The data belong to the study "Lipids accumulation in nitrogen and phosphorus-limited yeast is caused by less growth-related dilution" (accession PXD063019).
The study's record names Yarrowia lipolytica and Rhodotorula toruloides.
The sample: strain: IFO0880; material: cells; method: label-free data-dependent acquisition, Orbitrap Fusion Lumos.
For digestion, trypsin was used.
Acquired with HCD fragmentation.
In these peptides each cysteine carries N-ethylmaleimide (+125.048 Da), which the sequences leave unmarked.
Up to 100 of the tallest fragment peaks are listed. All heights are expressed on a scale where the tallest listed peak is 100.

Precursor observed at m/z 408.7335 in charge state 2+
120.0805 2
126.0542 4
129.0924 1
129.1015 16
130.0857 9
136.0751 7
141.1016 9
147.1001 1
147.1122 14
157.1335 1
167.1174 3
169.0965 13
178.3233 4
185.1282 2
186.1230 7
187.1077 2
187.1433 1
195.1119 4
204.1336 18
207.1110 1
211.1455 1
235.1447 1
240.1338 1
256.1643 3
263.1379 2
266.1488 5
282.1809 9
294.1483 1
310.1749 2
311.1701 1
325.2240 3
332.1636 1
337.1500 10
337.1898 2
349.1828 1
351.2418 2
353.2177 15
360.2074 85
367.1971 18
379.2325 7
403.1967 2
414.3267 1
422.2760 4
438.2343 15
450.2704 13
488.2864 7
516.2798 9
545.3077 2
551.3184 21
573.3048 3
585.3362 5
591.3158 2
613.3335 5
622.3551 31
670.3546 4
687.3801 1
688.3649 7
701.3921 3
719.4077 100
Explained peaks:
- 719.4077: y7
- 360.2074: y7^2
- 622.3551: y6
- 551.3184: y5
- 367.1971: y3
- 204.1336: y2
- 129.1015: y1-H2O
- 438.2343: y4
- 353.2177: int PALA
- 147.1122: y1
- 450.2704: b5
- 169.0965: int PA
- 141.1016: int PA-CO
- 282.1809: int PAL
- 130.0857: y1-NH3
- 516.2798: int PALAY
- 136.0751: imm Y
- 186.1230: y2-H2O
- 379.2325: b4
- 613.3335: b6
- 585.3362: a6
- 266.1488: b3
- 195.1119: b2
- 422.2760: a5
- 670.3546: b7
- 573.3048: int PALAYG
- 167.1174: a2
- 256.1643: int ALA
- 185.1282: int AL
- 187.1077: y2-NH3
- 157.1335: int AL-CO
Leading candidate: PPALAYGK
Probability: 0.99
Modifications: none
Molecular formula: C39H61N9O10
Calculated mass: 815.4541 Da
Explained intensity: 86%
Bond coverage: 7 of 7
Protein: FK506-binding protein (FGENESH: predicted gene_3.656, A0A0K3C9D8)
Taxon: Rhodotorula toruloides
Precursor neutral mass: 815.452 Da
Termini: one end was not made by the enzyme
Residues whose order the peaks leave open: none